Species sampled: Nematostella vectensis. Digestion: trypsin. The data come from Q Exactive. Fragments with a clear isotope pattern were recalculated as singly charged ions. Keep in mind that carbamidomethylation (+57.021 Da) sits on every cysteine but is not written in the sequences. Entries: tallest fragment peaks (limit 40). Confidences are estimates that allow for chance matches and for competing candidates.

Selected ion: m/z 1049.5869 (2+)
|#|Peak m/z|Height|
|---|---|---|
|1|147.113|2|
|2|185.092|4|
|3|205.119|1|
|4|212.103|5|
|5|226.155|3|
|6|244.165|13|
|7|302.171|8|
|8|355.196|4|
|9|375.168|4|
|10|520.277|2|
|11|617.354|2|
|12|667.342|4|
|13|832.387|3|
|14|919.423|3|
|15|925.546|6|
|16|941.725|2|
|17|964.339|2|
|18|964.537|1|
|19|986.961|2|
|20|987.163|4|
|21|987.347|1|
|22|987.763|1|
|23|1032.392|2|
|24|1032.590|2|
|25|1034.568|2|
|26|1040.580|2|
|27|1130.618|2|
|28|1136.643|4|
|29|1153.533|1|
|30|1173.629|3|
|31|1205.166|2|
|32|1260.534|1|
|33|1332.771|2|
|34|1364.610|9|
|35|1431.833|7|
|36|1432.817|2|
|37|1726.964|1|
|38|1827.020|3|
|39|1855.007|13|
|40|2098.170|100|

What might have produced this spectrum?
GLLLASVRDPNPVVFFEPK
Assignment confidence: confident, 99%

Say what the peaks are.
y1 (147.113), y2 (244.165), y4 (520.277), y5 (667.342), y10 (1173.629), y17^2+ (964.537), b9 (925.546), b11 (1136.643), b12^2+ (617.354), b13 (1332.771), b14 (1431.833), b17 (1855.007), y2-H2O (226.155), y3-H2O (355.196), a17 (1827.020), precursor-H2O^2+ (1040.580), precursor (2098.170)